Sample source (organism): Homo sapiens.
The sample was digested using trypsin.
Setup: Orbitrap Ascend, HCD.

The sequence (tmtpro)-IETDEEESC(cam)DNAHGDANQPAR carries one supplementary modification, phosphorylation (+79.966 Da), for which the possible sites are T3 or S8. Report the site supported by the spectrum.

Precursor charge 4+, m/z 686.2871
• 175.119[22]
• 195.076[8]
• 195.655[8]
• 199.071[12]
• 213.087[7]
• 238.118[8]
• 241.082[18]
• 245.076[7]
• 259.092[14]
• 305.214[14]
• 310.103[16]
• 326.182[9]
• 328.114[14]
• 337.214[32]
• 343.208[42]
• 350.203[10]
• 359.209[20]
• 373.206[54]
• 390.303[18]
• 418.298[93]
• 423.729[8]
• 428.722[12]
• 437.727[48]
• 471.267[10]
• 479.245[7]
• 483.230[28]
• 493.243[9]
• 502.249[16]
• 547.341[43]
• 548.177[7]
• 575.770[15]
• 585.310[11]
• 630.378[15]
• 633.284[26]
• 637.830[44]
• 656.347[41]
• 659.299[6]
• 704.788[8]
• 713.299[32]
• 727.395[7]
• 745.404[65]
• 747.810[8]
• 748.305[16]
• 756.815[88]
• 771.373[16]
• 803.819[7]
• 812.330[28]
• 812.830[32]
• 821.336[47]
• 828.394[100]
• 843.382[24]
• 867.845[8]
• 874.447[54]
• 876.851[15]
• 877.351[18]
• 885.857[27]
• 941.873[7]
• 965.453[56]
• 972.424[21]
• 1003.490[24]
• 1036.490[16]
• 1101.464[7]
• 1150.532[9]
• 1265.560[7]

The modification must be on T3, not on S8, to fit y14++ at 756.815, y15++ at 821.336 and y16++ at 885.857. So it is T3: (tmtpro)-IET(ph)DEEESC(cam)DNAHGDANQPAR.

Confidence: near certain
Assigned peaks: y8 828.394 | b1 418.298 | y14++ 756.815 | b4-H3PO4 745.404 | y9 965.453 | b5-H3PO4 874.447 | y15++ 821.336 | b2 547.341 | y3 343.208 | y6 656.347 | y13++ 713.299 | y15-NH3++ 812.830 | y9++ 483.230 | y15-H2O++ 812.330 | y16++ 885.857 | y12++ 633.284 | b6-H3PO4 1003.490 | b4 843.382 | y1 175.119 | b5 972.424 | a1 390.303 | y16-NH3++ 877.351 | int(EE-H2O) 241.082 | y14-NH3++ 748.305 | y7 771.373 | y10 1036.490 | y11++ 575.770 | b3-H3PO4 630.378 | y16-H2O++ 876.851 | intact tag 305.214 | int(EE) 259.092 | y5 585.310 | y4 471.267 | y11 1150.532 | y3-NH3 326.182 | y14-H2O++ 747.810 | y13-NH3++ 704.788 | y17-NH3++ 941.873 | b6 1101.464 | y12 1265.560 | int(DE) 245.076